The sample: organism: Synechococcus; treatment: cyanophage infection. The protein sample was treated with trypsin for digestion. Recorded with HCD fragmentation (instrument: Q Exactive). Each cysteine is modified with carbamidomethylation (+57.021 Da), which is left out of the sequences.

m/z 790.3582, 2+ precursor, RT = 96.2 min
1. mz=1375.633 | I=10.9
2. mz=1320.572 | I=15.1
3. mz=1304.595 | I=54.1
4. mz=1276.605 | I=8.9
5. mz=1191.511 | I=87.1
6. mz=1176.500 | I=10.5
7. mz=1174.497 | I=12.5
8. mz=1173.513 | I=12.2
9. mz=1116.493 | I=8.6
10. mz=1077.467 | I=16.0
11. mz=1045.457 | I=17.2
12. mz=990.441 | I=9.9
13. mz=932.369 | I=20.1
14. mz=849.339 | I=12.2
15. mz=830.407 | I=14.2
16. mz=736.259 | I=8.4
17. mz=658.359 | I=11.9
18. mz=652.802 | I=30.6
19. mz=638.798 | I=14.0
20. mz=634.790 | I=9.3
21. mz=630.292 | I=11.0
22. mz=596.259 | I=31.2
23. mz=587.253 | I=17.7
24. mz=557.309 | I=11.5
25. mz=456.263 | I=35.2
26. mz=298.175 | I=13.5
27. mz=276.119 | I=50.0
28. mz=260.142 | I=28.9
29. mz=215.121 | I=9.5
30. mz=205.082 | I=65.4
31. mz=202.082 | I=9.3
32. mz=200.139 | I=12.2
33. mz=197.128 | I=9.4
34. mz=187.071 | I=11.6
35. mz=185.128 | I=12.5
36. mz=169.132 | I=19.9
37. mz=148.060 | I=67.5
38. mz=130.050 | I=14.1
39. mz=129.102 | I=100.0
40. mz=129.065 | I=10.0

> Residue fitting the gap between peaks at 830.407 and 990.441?
That is a gap of 160.034, so it matches cysteine (C) with carbamidomethylation (residue mass 160.031).

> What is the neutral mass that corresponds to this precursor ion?
1578.702 Da, obtained as 2 × (m/z − 1.00728).

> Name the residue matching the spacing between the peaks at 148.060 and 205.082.
The gap comes to 57.022. The residue that fits is glycine (G), residue mass 57.021.

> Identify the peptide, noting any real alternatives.
1) KMPVTTGDCSNIAGE (prob. 99%)

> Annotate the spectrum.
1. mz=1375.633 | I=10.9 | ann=b13
2. mz=1320.572 | I=15.1 | ann=y13
3. mz=1304.595 | I=54.1 | ann=b12
4. mz=1276.605 | I=8.9 | ann=a12
5. mz=1191.511 | I=87.1 | ann=b11
6. mz=1176.500 | I=10.5 | ann=none
7. mz=1174.497 | I=12.5 | ann=none
8. mz=1173.513 | I=12.2 | ann=none
9. mz=1116.493 | I=8.6 | ann=none
10. mz=1077.467 | I=16.0 | ann=b10
11. mz=1045.457 | I=17.2 | ann=none
12. mz=990.441 | I=9.9 | ann=b9
13. mz=932.369 | I=20.1 | ann=none
14. mz=849.339 | I=12.2 | ann=none
15. mz=830.407 | I=14.2 | ann=b8
16. mz=736.259 | I=8.4 | ann=none
17. mz=658.359 | I=11.9 | ann=b6
18. mz=652.802 | I=30.6 | ann=b12^2
19. mz=638.798 | I=14.0 | ann=none
20. mz=634.790 | I=9.3 | ann=none
21. mz=630.292 | I=11.0 | ann=none
22. mz=596.259 | I=31.2 | ann=b11^2
23. mz=587.253 | I=17.7 | ann=b11-H2O^2
24. mz=557.309 | I=11.5 | ann=b5
25. mz=456.263 | I=35.2 | ann=b4
26. mz=298.175 | I=13.5 | ann=int PVT
27. mz=276.119 | I=50.0 | ann=y3
28. mz=260.142 | I=28.9 | ann=b2
29. mz=215.121 | I=9.5 | ann=none
30. mz=205.082 | I=65.4 | ann=y2
31. mz=202.082 | I=9.3 | ann=int SN
32. mz=200.139 | I=12.2 | ann=none
33. mz=197.128 | I=9.4 | ann=int PV
34. mz=187.071 | I=11.6 | ann=y2-H2O
35. mz=185.128 | I=12.5 | ann=int IA
36. mz=169.132 | I=19.9 | ann=int PV-CO
37. mz=148.060 | I=67.5 | ann=y1
38. mz=130.050 | I=14.1 | ann=y1-H2O
39. mz=129.102 | I=100.0 | ann=none
40. mz=129.065 | I=10.0 | ann=int AG

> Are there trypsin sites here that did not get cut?
Yes; the enzyme missed 1, after K1.

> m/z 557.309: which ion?
m/z 557.309 is identified as b5, representing the first 5 residues (KMPVT), charge 1+.

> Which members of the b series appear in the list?
b2, b4, b5, b6, b8, b9, b10, b11, b12 and b13.